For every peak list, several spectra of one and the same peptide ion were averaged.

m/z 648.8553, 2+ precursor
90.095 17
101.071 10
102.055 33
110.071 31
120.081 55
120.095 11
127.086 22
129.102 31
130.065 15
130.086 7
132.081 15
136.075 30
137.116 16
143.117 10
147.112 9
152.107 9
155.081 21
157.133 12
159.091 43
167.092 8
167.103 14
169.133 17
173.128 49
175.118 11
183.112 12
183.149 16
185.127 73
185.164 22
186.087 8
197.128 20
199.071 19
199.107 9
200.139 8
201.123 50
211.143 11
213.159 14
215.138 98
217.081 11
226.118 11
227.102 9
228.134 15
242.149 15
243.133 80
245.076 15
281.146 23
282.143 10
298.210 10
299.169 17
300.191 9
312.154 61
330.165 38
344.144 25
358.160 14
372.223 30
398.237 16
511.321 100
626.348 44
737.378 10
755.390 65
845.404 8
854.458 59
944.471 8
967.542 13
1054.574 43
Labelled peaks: {"185.127": "y1 +R[Label:13C(6)15N(4)]", "299.169": "y2 +N", "398.237": "y3 +V", "511.321": "y4 +L", "626.348": "y5 +D", "755.390": "y6 +E", "854.458": "y7 +V", "967.542": "y8 +L", "1054.574": "y9 +S", "243.133": "b2 +LE", "330.165": "b3 +S", "282.143": "y2-NH3", "737.378": "y6-H2O", "312.154": "b3-H2O", "215.138": "a2", "173.128": "int. SL-CO", "183.112": "int. SL-H2O", "185.164": "int. LV-CO", "199.071": "int. ES-H2O", "201.123": "int. SL", "213.159": "int. LV", "217.081": "int. ES", "245.076": "int. ED", "300.191": "int. SLV", "344.144": "int. VED", "358.160": "int. EDL", "102.055": "imm(E)"}
Suggested sequence: LESLVEDLVNR[Label:13C(6)15N(4)] (prob. 0.99)
Formula: C49[13C]6H95N11[15N]4O20 | Calculated mass: 1295.6960 Da | Bond coverage: 9 of 10

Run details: Species sampled: Escherichia coli. Fragmentation = HCD.